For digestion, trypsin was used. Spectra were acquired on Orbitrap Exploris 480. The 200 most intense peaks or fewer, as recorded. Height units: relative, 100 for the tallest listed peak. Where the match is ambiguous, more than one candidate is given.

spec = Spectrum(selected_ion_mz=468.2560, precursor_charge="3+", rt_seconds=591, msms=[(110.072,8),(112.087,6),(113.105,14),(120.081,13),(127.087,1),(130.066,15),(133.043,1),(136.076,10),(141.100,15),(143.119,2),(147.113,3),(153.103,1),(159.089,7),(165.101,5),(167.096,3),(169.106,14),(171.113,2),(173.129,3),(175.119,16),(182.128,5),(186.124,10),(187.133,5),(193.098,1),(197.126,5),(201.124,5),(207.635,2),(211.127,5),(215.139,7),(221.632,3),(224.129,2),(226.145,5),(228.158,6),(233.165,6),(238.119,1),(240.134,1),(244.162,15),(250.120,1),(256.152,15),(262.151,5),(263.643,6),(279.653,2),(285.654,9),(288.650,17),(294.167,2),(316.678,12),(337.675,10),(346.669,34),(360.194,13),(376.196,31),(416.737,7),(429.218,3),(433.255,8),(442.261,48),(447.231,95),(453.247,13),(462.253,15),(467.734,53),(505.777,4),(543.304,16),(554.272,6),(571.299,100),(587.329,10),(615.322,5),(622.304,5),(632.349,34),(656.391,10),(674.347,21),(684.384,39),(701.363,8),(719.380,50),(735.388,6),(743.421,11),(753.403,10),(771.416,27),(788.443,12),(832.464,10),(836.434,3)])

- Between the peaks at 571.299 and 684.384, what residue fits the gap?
  With a residue mass of 113.084, leucine or isoleucine (L/I) matches the gap of 113.085.

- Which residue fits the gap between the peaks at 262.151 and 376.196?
  The interval measures 114.045 and matches asparagine (N), residue mass 114.043.

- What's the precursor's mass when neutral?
  1401.746 Da. Working: subtract the proton mass 1.00728 from the m/z, then multiply by 3.

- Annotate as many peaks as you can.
  y1 = 175.12, y2 = 262.15, y3 = 376.20, y4 = 447.23, y5 = 632.35, y5 2+ = 316.68, y6 = 719.38, y6 2+ = 360.19, y7 = 832.46, y7 2+ = 416.74, b3 = 442.26, b3 2+ = 221.63, b4 = 571.30, b5 = 684.38, b6 = 771.42, y4-H2O = 429.22, y5-NH3 = 615.32, y6-H2O = 701.36, b2-NH3 2+ = 120.08, b4-NH3 = 554.27, b6-H2O = 753.40, b8-NH3 2+ = 505.78, a4 = 543.30, a5 = 656.39, a6 = 743.42, precursor-H2O 3+ = 462.25, int LS-CO = 173.13, int LS = 201.12, imm(R-NH3) = 112.09

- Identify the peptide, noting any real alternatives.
  RVWELSK[Carbamidomethyl]ANSR
P(correct): 90%

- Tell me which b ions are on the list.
  b3, b4, b5 and b6.

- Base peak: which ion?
  The identity of the m/z 571.299 peak is b4: the first 4 residues (RVWE), charge 1+.

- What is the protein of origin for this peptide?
  Antithrombin-III (SERPINC1, P01008), residues 79 to 89.

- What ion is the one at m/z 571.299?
  The signal at m/z 571.299 corresponds to b4, namely the first 4 residues (RVWE), charge 1+.